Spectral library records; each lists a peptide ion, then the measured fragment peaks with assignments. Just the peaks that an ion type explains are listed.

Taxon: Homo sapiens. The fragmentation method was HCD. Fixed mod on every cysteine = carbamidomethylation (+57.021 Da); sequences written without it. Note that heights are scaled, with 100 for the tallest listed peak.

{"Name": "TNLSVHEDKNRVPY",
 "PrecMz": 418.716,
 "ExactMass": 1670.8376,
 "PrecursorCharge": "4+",
 "mz": [110.072, 136.076, 182.081, 198.087, 199.071, 216.098, 279.134, 306.156, 324.167, 382.136, 534.310, 579.290, 628.827, 648.346, 663.342, 672.339, 776.444, 891.466, 1020.504],
 "y": [20, 29, 8, 8, 8, 32, 100, 8, 9, 7, 9, 21, 12, 21, 6, 21, 8, 6, 6],
 "annotation": ["imm. H", "imm. Y", "y1", "b2-H2O", "b2-NH3", "b2", "y2", "int. SVH-H2O", "int. SVH", "int. HED", "y4", "y9^2", "y10^2", "y5", "y11-H2O^2", "y11^2", "y6", "y7", "y8"]}
ID confidence: 99%

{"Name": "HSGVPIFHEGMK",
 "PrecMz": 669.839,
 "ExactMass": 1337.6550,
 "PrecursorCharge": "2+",
 "mz": [110.073, 129.104, 130.088, 147.114, 197.105, 207.090, 211.146, 225.100, 264.111, 267.111, 282.121, 285.136, 335.181, 353.196, 363.181, 381.191, 438.234, 446.209, 464.221, 479.752, 495.277, 502.758, 522.261, 531.266, 583.272, 587.781, 591.323, 596.789, 601.278, 624.318, 660.835, 681.341, 720.391, 738.393, 748.350, 861.439, 875.458, 940.484, 958.489, 1057.562, 1114.579, 1201.612],
 "y": [85, 5, 2, 5, 8, 2, 2, 53, 9, 4, 25, 4, 30, 37, 14, 54, 3, 4, 12, 5, 8, 4, 13, 27, 5, 4, 3, 11, 23, 11, 53, 4, 3, 7, 19, 3, 4, 4, 100, 4, 27, 31],
 "annotation": ["imm. H", "y1-H2O", "y1-NH3", "y1", "a2", "b2-H2O", "int. PI", "b2", "b3-H2O", "int. HE", "b3", "int. FH", "y3", "a4", "b4-H2O", "b4", "b8^2", "y4-H2O", "y4", "y8^2", "int. PIFH", "b9^2", "b10-H2O^2", "b10^2", "y5-H2O", "b11-H2O^2", "b6", "b11^2", "y5", "int. PIFHE", "p-H2O^2", "int. PIFHEG", "b7-H2O", "b7", "y6", "y7", "b8", "y8-H2O", "y8", "y9", "y10", "y11"]}
ID confidence: 99%

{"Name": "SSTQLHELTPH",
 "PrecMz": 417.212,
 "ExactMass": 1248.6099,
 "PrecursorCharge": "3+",
 "mz": [110.072, 147.077, 156.078, 157.062, 175.073, 230.115, 235.120, 251.152, 253.131, 267.111, 336.170, 343.200, 354.180, 367.188, 380.195, 411.541, 423.728, 449.253, 467.264, 478.756, 479.247, 480.259, 481.246, 487.764, 529.275, 538.284, 578.298, 581.800, 582.305, 596.307, 733.372, 846.451],
 "y": [59, 61, 72, 5, 37, 41, 52, 15, 100, 6, 6, 6, 14, 44, 8, 4, 37, 5, 15, 12, 25, 16, 14, 7, 7, 54, 16, 17, 18, 18, 30, 6],
 "annotation": ["imm. H", "a2", "y1", "b2-H2O", "b2", "int. TQ", "y2-H2O", "int. LH", "y2", "int. HE", "y3-H2O", "int. TQL", "y3", "y6^2", "int. LHE", "p-NH3^3", "y7^2", "y4-H2O", "y4", "y8-H2O^2", "y8-NH3^2", "int. TQLH", "int. HELT", "y8^2", "y9-H2O^2", "y9^2", "y5-H2O", "y10^2", "y10^2 isotope", "y5", "y6", "y7"]}
ID confidence: 99%

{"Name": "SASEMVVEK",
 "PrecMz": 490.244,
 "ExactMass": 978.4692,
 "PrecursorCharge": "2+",
 "mz": [129.103, 130.087, 131.082, 147.113, 159.077, 189.088, 203.122, 217.082, 228.098, 231.118, 258.145, 276.157, 348.123, 375.223, 402.201, 447.189, 474.292, 605.334, 716.369, 734.375, 821.412],
 "y": [17, 13, 100, 18, 34, 11, 4, 19, 4, 3, 23, 16, 11, 22, 6, 19, 13, 34, 7, 5, 40],
 "annotation": ["y1-H2O", "y1-NH3", "a2", "y1", "b2", "int. SE-CO", "int. MV-CO", "int. SE", "b3-H2O", "int. MV", "y2-H2O", "y2", "int. SEM", "y3", "y7-H2O^2", "int. SEMV", "y4", "y5", "y6-H2O", "y6", "y7"]}
ID confidence: 99%

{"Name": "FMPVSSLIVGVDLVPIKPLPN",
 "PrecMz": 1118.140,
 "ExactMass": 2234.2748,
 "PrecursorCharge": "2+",
 "mz": [169.133, 183.149, 197.128, 211.144, 230.113, 251.121, 266.149, 279.115, 284.160, 339.239, 371.193, 385.207, 401.239, 440.250, 475.235, 484.278, 549.376, 568.345, 597.362, 761.446, 762.374, 778.482, 875.472, 877.551, 974.536, 990.635, 1031.545, 1105.667, 1244.719, 1261.753, 1343.781, 1360.823, 1473.902, 1586.968, 1674.003, 1761.060],
 "y": [15, 9, 11, 12, 62, 9, 8, 9, 17, 51, 8, 5, 6, 36, 4, 24, 34, 22, 25, 8, 11, 100, 10, 14, 8, 9, 5, 18, 6, 47, 4, 36, 16, 5, 5, 10],
 "annotation": ["int. PV-CO", "int. PI-CO", "int. PV", "int. PI", "y2", "a2", "int. PVS-H2O", "b2", "int. PVS", "int. PIK", "int. PVSS", "int. GVDL", "int. SSLI", "y4", "b4", "int. PVSSL", "int. PIKPL", "y5", "int. PVSSLI", "y7-NH3", "b7", "y7", "b8", "y8", "b9", "y9", "b10", "y10", "y12-NH3", "y12", "y13-NH3", "y13", "y14", "y15", "y16", "y17"]}
ID confidence: 99%